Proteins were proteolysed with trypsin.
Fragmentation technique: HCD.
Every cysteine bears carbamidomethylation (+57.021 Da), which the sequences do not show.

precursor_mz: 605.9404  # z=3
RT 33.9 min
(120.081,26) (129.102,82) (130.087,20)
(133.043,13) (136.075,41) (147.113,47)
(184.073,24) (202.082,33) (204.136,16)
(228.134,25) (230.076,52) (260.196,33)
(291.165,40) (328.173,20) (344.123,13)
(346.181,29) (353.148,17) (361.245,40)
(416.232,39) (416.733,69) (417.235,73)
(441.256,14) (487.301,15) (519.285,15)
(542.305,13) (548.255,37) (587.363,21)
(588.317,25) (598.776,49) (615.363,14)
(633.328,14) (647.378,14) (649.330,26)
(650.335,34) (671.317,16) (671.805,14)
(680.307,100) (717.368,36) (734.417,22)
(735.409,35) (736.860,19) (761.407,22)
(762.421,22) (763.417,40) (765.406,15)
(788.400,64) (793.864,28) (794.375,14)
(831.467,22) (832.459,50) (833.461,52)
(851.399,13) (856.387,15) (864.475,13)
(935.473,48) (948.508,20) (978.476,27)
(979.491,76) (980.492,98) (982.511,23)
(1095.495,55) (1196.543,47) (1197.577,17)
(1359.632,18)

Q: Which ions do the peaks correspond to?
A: 120.08 F immonium | 129.10 y1-H2O | 130.09 y1-NH3 | 133.04 C(cam) immonium | 136.08 Y immonium | 147.11 y1 | 202.08 a2 | 204.14 y2 | 228.13 internal GGI | 230.08 b2 | 328.17 internal NRG | 344.12 b4 | 548.26 y9++ | 588.32 y5 | 598.78 y10++ | 671.32 y11-H2O++ | 671.81 y11-NH3++ | 680.31 y11++ | 717.37 y6 | 736.86 y12++ | 788.40 y7 | 793.86 y14++ | 851.40 y15++ | 935.47 y8 | 1095.50 y9 | 1196.54 y10 | 1359.63 y11

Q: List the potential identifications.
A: NDGGIYTCFAENNRGK
Reliability: very high